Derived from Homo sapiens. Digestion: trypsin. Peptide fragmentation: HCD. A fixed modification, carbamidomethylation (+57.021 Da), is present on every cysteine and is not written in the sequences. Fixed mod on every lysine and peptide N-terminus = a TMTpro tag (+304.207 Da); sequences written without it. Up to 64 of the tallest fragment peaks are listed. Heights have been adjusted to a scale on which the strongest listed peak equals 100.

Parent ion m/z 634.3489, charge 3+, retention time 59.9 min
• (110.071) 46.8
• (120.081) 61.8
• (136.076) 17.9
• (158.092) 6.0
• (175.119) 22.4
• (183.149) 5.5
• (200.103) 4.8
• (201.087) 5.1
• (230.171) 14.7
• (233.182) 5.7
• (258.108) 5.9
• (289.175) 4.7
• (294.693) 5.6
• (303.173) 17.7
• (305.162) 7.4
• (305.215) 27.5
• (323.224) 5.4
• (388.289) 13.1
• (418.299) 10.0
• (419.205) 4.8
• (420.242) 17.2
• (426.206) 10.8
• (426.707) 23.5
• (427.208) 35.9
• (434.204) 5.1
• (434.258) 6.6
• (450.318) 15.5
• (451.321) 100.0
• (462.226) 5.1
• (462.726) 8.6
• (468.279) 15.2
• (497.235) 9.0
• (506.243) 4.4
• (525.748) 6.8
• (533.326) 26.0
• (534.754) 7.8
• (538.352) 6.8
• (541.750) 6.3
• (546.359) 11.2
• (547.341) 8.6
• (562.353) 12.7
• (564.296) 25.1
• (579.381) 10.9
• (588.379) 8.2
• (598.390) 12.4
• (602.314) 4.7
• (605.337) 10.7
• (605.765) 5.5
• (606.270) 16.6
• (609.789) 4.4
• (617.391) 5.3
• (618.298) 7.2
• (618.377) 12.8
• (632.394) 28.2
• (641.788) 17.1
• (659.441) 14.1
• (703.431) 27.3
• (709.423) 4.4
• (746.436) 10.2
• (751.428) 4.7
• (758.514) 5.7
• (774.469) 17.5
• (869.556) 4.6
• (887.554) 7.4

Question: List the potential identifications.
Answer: DLVAAFDNGDQK
ID confidence: firm, 99%

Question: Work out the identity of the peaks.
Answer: 120.08 Imm-F, 305.22 cleaved tag, 420.24 b1, 451.32 y1, 533.33 b2, 562.35 y2-NH3, 579.38 y2, 632.39 b3, 703.43 b4, 751.43 y4, 774.47 b5
Likely co-fragmented peptide: LQIVEM[+15.9949]PLAHK, 3+, precursor 635.05. Ions: 546.36 b2, 588.38 y2, 659.44 b3, 758.51 b4, 869.56 y5, 887.55 b5